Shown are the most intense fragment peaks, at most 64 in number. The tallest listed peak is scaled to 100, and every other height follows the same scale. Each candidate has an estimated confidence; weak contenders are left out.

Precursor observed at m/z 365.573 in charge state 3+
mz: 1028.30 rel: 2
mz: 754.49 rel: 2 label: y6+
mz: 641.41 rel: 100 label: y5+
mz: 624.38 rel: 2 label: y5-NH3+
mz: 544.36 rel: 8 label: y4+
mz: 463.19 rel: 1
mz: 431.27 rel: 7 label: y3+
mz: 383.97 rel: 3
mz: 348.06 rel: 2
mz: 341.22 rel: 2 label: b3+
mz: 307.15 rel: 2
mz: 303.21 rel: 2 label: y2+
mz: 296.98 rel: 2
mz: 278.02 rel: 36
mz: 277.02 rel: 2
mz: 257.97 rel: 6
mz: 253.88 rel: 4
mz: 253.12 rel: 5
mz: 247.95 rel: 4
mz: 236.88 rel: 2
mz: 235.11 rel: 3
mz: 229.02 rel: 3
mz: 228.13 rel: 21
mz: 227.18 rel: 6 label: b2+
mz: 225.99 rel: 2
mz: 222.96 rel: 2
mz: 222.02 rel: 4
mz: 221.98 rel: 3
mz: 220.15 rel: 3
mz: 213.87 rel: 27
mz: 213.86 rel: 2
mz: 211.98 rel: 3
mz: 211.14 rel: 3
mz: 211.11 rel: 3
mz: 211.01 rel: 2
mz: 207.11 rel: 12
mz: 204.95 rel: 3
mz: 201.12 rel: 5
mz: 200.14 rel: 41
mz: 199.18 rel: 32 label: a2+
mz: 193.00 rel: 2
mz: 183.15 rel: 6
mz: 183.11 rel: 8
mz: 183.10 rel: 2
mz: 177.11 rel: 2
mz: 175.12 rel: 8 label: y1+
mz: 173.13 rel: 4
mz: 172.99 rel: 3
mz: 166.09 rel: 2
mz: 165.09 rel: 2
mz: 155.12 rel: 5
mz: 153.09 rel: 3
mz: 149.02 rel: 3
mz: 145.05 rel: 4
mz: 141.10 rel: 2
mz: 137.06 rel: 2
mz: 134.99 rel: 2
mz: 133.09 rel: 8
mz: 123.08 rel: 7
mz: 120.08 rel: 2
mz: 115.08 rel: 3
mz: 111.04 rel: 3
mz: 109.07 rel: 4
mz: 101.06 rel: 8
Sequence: LINLPIQKR
Match confidence: high, 99%
Lower-ranked matches: none
Monoisotopic mass: 1093.6972 Da
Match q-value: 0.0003
Protein's organism: Synechocystis sp.
Neutral mass: 1093.697 Da
Order not fixed by the main ion series: none

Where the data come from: Derived from Synechocystis sp. PCC 6803. Digestion of the proteins employed trypsin. Instrument for these spectra: Q Exactive HF. Note that fragments of known charge are reported as if singly charged.